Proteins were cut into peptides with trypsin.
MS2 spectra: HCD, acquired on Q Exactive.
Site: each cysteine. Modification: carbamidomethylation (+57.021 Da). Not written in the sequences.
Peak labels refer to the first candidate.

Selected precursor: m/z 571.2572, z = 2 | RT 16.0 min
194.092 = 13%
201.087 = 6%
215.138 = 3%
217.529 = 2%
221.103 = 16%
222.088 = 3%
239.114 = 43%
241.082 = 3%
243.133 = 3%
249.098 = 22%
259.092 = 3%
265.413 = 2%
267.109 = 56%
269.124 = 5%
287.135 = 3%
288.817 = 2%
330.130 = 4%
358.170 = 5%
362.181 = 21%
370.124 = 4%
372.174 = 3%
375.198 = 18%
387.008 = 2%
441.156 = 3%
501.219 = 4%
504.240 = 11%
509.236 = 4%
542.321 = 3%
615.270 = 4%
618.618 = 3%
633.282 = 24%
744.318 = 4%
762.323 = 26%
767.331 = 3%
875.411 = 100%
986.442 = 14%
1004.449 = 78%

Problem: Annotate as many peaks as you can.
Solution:
m/z 375.198: y3
m/z 504.240: y4
m/z 633.282: y5
m/z 762.323: y6
m/z 875.411: y7
m/z 1004.449: y8
m/z 267.109: b2
m/z 509.236: b4
m/z 287.135: y2-NH3
m/z 358.170: y3-NH3
m/z 615.270: y5-H2O
m/z 744.318: y6-H2O
m/z 986.442: y8-H2O
m/z 249.098: b2-H2O
m/z 362.181: b3-H2O
m/z 239.114: a2
m/z 201.087: internal EA
m/z 215.138: internal EL-CO
m/z 241.082: internal EE-H2O
m/z 243.133: internal EL
m/z 259.092: internal EE
m/z 330.130: internal EEA
m/z 372.174: internal ELE
m/z 501.219: internal ELEE

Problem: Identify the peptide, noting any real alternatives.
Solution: HELEEEAER
Confidence in the match: 90%
Other possibilities: -

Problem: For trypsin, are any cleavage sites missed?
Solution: Missed sites: 0.

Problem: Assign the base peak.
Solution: The annotation at m/z 875.411 is y7, which stands for the last 7 residues (LEEEAER), charge 1+.

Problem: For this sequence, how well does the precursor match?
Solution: Since the calculated m/z is 571.2596, the error works out to -4.3 ppm.